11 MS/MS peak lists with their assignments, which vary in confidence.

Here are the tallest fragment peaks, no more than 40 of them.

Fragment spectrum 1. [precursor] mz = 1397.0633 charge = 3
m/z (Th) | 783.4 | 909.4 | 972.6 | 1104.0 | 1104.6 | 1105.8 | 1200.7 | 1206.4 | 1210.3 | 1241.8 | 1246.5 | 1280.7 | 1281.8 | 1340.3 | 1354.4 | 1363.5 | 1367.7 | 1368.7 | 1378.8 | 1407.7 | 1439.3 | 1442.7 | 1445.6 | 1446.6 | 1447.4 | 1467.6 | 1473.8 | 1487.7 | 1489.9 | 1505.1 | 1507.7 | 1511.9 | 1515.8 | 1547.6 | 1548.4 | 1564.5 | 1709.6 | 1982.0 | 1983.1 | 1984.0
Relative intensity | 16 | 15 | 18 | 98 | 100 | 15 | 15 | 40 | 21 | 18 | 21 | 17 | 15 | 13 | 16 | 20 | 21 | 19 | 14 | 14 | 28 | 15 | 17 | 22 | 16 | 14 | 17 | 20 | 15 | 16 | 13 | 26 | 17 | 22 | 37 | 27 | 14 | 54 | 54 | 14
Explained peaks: 783.4: b6+, 972.6: y8+, 1104.0: y19++, 1200.7: y10+, 1280.7: a11+, 1407.7: b12+, 1548.4: y27++, 1982.0: b17+, 1983.1: b17+ isotope
Suggested sequence: [TMT6plex]-GPVGNEPLVTDVVLQSFPPLPSC[Carbamidomethyl]EILDINDEQTLPR isolated at M+1 (0.60)

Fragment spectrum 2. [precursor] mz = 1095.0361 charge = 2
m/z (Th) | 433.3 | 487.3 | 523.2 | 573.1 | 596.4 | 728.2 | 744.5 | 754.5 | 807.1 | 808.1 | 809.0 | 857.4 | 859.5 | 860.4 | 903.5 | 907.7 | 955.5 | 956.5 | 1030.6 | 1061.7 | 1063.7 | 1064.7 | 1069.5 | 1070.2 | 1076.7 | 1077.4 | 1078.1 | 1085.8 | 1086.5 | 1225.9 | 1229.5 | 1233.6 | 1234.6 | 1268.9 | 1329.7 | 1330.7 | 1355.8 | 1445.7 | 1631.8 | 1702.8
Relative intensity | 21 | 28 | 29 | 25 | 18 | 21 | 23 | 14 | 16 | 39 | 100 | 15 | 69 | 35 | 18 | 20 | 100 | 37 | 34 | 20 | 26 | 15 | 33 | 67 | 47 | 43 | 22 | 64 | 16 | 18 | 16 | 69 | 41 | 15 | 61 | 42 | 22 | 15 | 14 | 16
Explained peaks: 433.3: y2+, 487.3: b3+, 596.4: y3+, 744.5: b6+, 754.5: y5+, 807.1: y13-H2O++, 859.5: b7+, 860.4: b7+ isotope, 955.5: y7+, 956.5: y7+ isotope, 1085.8: prec-H2O++, 1233.6: b10+, 1234.6: b10+ isotope, 1329.7: y10+, 1330.7: y10+ isotope
Suggested sequence: [TMT6plex]-TGVAGEDMQDNSGTYGK[TMT6plex] isolated at M+1 (0.98)

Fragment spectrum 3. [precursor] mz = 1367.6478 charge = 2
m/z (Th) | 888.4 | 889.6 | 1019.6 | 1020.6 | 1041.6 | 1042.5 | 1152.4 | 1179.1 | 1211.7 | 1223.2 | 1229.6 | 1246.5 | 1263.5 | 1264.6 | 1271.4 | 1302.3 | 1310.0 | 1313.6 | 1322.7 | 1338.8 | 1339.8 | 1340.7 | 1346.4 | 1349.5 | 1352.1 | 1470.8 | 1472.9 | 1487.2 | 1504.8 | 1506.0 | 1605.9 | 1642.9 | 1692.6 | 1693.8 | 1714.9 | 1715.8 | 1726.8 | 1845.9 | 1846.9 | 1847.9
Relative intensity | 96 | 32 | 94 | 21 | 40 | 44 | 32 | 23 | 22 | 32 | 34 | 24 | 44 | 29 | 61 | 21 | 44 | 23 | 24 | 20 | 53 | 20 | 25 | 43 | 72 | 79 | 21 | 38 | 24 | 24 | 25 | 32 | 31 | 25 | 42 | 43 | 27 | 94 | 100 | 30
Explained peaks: 888.4: y8+, 889.6: y8+ isotope, 1019.6: y9+, 1020.6: y9+ isotope, 1041.6: b6+, 1211.7: b8-H2O+, 1229.6: b8+, 1246.5: y11-NH3+, 1263.5: y11+, 1264.6: y11+ isotope, 1470.8: b10+, 1504.8: y13+, 1605.9: y14+, 1692.6: y15+, 1693.8: y15+ isotope, 1714.9: b12+, 1715.8: b12+ isotope, 1845.9: b13+, 1846.9: b13+ isotope
Suggested sequence: [TMT6plex]-DIEQYYSTQIDEMPM[Oxidation]NVADLI isolated at M+1 (0.90)

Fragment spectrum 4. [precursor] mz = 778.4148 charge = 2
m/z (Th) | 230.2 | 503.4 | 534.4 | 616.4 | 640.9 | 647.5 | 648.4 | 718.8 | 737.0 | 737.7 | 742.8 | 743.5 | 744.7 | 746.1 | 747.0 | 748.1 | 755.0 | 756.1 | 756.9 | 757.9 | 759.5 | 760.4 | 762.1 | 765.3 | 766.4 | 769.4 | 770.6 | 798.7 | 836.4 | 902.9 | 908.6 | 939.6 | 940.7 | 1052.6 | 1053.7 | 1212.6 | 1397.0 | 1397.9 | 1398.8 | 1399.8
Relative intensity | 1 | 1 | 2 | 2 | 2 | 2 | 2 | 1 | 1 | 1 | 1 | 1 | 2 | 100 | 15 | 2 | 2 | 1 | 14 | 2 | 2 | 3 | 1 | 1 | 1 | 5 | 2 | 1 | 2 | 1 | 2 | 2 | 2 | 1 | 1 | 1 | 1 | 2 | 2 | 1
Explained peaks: no ion series assigned
Suggested sequence: [TMT6plex]-LSSMAM[Oxidation]ISGLSGR isolated at M+1 (0.50)

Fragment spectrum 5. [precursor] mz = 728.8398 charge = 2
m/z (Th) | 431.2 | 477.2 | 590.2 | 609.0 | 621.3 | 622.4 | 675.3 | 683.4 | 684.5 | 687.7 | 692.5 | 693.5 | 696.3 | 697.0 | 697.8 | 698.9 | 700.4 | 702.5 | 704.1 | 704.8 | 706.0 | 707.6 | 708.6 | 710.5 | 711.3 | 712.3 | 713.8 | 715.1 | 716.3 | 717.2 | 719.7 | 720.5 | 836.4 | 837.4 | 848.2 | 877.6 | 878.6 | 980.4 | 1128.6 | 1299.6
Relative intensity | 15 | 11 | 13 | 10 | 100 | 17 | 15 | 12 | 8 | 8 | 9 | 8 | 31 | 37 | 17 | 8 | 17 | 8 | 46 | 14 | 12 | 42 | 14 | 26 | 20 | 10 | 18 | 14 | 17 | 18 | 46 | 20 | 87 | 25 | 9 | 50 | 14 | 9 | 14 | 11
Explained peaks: 477.2: y5+ or b2+, 590.2: b3+, 621.3: y7+, 622.4: y7+ isotope, 719.7: prec-H2O++, 836.4: b5+, 837.4: b5+ isotope, 980.4: y10+ or b7+
Suggested sequence: [TMT6plex]-SC[Carbamidomethyl]IMN[Deamidated]SGASGSR (0.40)

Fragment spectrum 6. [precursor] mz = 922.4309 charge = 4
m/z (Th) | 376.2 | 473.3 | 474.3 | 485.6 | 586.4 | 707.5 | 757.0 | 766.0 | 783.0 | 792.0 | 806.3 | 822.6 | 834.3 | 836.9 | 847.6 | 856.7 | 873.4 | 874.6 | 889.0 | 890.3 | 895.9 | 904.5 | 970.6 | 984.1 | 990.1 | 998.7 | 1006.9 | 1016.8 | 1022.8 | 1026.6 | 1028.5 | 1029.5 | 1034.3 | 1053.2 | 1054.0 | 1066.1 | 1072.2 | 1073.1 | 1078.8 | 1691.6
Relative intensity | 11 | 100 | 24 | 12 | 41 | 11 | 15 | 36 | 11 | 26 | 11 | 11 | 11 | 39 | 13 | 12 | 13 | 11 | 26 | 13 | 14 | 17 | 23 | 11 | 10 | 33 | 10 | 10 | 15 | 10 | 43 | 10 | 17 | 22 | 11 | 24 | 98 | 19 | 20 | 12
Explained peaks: 376.2: y1+, 473.3: y2+, 474.3: y2+ isotope, 586.4: y3+, 766.0: b11++, 873.4: y6+, 970.6: y7+, 998.7: y16++, 1053.2: b16-H2O++, 1078.8: y17++
Suggested sequence: [TMT6plex]-VPDDEEEEEQTC[Carbamidomethyl]PSTFSEEM[Oxidation]TPTSVIPK[TMT6plex] isolated at M+1 (0.85)

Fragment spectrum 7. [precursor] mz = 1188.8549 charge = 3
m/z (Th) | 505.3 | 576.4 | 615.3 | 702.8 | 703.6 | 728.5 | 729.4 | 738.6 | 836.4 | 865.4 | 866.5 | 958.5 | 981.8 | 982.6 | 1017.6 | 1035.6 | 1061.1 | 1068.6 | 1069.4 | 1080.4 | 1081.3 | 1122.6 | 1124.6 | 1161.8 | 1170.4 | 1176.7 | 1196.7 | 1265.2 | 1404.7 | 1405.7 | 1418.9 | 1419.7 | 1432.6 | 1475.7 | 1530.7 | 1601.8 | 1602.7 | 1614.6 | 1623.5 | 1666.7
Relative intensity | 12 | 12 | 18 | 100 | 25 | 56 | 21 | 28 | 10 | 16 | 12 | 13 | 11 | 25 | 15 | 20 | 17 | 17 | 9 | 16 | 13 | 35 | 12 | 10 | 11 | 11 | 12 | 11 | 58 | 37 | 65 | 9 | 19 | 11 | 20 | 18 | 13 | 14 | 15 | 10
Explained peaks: 505.3: y4+, 576.4: y5+, 615.3: b3+, 702.8: y13++, 728.5: b4+, 729.4: b4+ isotope, 738.6: y14++, 865.4: y7+, 981.8: y19++, 1017.6: y20++, 1035.6: y9+, 1061.1: y21++, 1068.6: b7+, 1069.4: b7+ isotope, 1080.4: b19++, 1122.6: y10+, 1196.7: b9+, 1265.2: b23++, 1404.7: y13+, 1405.7: y13+ isotope, 1418.9: y28++, 1475.7: y14+, 1601.8: b13+, 1602.7: b13+ isotope, 1623.5: b29++
Suggested sequence: [TMT6plex]-EQQLPDQGAC[Carbamidomethyl]SSAGGEDEAPGQSGLC[Carbamidomethyl]EAWGSR isolated at M+1 (0.70); else [TMT6plex]-EQQLPDQ[Deamidated]GAC[Carbamidomethyl]SSAGGEDEAPGQSGLC[Carbamidomethyl]EAWGSR (0.10)

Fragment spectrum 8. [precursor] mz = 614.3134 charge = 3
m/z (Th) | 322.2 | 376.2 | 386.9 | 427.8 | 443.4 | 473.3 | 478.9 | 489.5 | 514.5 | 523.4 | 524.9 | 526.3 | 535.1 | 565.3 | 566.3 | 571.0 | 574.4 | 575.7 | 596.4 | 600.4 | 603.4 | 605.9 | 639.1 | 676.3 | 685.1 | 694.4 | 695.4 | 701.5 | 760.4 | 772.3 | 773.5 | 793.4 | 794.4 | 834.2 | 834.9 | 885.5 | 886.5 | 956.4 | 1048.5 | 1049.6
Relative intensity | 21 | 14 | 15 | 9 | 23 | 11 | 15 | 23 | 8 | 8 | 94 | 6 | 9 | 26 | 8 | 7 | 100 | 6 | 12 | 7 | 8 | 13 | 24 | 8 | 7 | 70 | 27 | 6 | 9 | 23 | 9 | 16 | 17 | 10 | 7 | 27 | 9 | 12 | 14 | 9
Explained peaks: 322.2: y2+, 386.9: b5++, 443.4: b6++, 478.9: y7++, 524.9: b7++, 526.3: y8-H2O++, 565.3: y4+, 566.3: y4+ isotope, 571.0: y9++, 574.4: b8++, 639.1: b9++, 676.3: y5-H2O+, 694.4: y5+, 695.4: y5+ isotope, 701.5: b4+, 760.4: b11++, 772.3: b5+, 773.5: b5+ isotope, 793.4: y6+, 834.2: b12++, 885.5: b6+, 886.5: b6+ isotope, 956.4: y7+, 1048.5: b7+, 1049.6: b7+ isotope
Suggested sequence: [TMT6plex]-DENLALYVENQ[Deamidated]FR (0.60); else [TMT6plex]-DENLALYVEN[Deamidated]QFR (0.35)

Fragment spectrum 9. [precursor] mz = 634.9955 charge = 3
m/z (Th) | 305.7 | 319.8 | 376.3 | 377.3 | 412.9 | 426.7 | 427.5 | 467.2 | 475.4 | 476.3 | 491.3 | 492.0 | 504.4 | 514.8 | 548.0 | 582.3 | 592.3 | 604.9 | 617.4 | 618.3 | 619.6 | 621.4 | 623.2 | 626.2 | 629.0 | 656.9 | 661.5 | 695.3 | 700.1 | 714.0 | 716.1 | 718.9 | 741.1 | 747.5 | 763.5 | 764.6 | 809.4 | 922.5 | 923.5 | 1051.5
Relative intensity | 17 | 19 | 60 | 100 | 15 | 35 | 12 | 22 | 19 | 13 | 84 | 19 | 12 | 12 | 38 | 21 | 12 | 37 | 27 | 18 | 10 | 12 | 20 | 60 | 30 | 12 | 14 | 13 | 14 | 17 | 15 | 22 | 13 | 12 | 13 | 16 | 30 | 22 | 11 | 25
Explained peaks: 319.8: b3++, 377.3: b4++, 426.7: b5++, 467.2: y3+, 491.3: b6++, 548.0: b7++, 582.3: y4+, 604.9: b8++, 629.0: prec-H2O+++, 661.5: b9++, 695.3: y5+, 718.9: b10++, 809.4: y6+, 922.5: y7+, 923.5: y7+ isotope, 1051.5: y8+
Suggested sequence: [TMT6plex]-LTH[Carbamidomethyl]DVELNLDYER (0.70)

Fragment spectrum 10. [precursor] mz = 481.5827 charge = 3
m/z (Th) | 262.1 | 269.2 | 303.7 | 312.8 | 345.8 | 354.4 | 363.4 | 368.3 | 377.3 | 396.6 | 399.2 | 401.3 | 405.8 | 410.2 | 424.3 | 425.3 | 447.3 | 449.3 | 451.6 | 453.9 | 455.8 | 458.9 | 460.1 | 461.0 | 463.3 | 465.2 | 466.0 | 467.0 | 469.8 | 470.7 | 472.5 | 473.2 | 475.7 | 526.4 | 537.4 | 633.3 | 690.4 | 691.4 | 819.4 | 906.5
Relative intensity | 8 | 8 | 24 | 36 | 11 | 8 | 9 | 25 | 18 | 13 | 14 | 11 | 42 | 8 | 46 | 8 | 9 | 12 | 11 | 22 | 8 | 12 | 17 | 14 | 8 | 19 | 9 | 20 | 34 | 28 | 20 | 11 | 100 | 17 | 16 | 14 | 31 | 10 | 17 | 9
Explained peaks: 262.1: y2+, 269.2: b3++, 312.8: b4++, 345.8: y6++, 368.3: b5-H2O++, 377.3: b5++, 399.2: y3+, 405.8: b6++, 410.2: y7++, 424.3: b2+, 425.3: b2+ isotope, 453.9: y8++, 475.7: prec-H2O+++, 537.4: b3+, 633.3: y5+, 690.4: y6+, 691.4: y6+ isotope, 819.4: y7+, 906.5: y8+
Suggested sequence: [TMT6plex]-GHLSEGFSHSR (0.99)

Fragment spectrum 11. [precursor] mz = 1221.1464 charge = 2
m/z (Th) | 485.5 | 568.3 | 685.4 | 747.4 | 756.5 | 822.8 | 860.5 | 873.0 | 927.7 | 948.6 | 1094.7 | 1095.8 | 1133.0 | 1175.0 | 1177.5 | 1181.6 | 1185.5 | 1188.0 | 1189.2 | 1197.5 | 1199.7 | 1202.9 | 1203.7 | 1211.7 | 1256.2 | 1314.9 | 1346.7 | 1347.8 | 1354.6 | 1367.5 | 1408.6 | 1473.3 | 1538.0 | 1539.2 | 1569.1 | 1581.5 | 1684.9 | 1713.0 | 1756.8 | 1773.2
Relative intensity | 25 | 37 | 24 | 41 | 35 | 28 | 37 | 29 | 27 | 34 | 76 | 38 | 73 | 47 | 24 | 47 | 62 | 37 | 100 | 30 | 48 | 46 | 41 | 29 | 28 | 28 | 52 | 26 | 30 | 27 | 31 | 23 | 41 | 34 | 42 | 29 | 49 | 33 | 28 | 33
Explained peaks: 485.5: b3+, 685.4: b5+, 747.4: y6+, 756.5: b6+, 860.5: y7+, 1094.7: y9+, 1095.8: y9+ isotope, 1199.7: b10-H2O+, 1211.7: prec-H2O++, 1346.7: b11+, 1347.8: b11+ isotope, 1354.6: y11+, 1684.9: y14+
Suggested sequence: [TMT6plex]-VGVTVAQTTMEPHLLEAC[Carbamidomethyl]VR isolated at M+1 (0.90)

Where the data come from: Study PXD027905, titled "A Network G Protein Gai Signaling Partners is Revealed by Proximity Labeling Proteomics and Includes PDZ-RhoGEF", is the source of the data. Sample species: Homo sapiens. The study used BioID2 proximity labeling in intact cells to find proteins that selectively interact with the GTP-bound (active) form of Gαi1. Biotinylated proteins from cells expressing BioID2-tagged Gαi1 constructs, including a constitutively active mutant, were compared by TMT 10-plex quantitative proteomics. All conditions are multiplexed in one pooled, fractionated sample. Protease for the digest: trypsin. Run on Orbitrap Fusion, fragmented with CID. MS2 resolution: low (0.5 m/z tolerance).